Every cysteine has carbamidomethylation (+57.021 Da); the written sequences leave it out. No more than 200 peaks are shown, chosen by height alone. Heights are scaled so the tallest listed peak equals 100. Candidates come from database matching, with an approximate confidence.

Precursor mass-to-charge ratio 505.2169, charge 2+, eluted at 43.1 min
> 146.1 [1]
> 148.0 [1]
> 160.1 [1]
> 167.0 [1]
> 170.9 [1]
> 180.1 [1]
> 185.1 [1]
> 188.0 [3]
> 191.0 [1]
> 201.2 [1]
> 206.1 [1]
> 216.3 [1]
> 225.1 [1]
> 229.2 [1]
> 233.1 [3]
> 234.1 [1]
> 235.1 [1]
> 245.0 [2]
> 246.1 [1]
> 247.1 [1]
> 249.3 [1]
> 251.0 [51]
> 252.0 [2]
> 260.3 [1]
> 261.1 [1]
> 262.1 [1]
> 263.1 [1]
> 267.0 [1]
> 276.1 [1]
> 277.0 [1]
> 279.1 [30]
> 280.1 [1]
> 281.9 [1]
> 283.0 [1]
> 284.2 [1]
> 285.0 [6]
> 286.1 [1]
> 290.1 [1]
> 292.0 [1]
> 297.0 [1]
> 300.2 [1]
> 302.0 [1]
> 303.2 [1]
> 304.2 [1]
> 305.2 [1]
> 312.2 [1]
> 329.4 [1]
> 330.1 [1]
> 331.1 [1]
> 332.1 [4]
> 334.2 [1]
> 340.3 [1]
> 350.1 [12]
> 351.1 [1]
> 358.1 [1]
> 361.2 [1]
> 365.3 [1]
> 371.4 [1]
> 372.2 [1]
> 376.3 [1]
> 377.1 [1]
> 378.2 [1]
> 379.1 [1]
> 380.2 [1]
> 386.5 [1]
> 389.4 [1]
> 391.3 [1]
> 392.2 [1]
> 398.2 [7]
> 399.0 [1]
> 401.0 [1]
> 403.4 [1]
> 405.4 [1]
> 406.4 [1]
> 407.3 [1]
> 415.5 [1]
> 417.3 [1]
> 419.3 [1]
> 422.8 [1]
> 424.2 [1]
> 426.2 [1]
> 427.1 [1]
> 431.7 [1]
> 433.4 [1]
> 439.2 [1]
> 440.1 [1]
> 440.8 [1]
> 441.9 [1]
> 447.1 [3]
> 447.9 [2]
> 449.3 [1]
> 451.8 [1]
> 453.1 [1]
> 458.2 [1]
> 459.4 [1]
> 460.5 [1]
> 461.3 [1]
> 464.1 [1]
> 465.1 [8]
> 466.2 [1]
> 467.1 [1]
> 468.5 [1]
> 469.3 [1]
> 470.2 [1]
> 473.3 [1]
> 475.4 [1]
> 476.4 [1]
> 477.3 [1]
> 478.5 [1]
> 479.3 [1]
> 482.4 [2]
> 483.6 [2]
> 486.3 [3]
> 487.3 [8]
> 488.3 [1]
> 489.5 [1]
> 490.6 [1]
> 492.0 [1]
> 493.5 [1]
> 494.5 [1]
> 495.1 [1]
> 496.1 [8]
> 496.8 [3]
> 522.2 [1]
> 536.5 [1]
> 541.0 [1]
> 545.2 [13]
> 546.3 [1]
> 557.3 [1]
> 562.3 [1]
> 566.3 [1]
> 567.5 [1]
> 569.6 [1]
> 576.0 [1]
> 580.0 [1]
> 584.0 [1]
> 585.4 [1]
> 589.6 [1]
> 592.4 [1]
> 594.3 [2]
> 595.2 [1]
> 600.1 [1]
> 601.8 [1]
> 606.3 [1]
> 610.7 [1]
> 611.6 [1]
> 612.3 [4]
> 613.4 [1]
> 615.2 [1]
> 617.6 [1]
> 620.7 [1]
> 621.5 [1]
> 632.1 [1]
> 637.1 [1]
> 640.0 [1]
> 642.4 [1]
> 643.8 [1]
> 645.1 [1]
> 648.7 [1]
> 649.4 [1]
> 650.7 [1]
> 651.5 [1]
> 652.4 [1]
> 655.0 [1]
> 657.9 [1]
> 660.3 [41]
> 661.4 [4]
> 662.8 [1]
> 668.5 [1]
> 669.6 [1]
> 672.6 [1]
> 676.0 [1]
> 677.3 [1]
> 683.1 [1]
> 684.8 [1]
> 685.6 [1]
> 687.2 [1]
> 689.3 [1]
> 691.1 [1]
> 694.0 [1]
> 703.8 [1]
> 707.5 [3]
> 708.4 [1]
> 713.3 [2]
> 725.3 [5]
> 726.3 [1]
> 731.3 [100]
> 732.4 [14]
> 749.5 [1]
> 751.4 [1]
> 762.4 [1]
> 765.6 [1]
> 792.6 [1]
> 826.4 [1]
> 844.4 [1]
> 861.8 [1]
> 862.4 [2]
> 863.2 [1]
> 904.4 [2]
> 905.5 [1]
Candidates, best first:
1. DYADFLHE (secure, 99%)
Modifications: none
Chemical formula: C46H60N10O16
Monoisotopic mass: 1008.4189 Da
Explained intensity: 71%
Cleavages seen: 5 of 7
Precursor neutral mass: 1008.419 Da
Specificity: one end was not made by the enzyme
Fragment ions: [(285.0, "y2"), (398.2, "y3"), (545.2, "y4"), (660.3, "y5"), (731.3, "y6"), (279.1, "b2"), (350.1, "b3"), (465.1, "b4"), (612.3, "b5"), (725.3, "b6"), (332.1, "b3-H2O"), (447.1, "b4-H2O"), (594.3, "b5-H2O"), (251.0, "a2"), (496.1, "prec-H2O^2"), (351.1, "b3+i"), (399.0, "y3+i"), (466.2, "b4+i"), (546.3, "y4+i"), (595.2, "b5-H2O+i"), (613.4, "b5+i"), (661.4, "y5+i"), (726.3, "b6+i"), (732.4, "y6+i")]

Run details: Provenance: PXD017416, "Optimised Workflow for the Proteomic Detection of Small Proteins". Derived from Bacillus subtilis subsp. subtilis str. 168. Recorded for this sample: strain: 168 trp+; material: cells (intracellular proteins); extract: Lys-C digest; method: LTQ Orbitrap Elite, CID. The experiment used CID for fragmentation. Fragment m/z values are accurate only to about 0.5.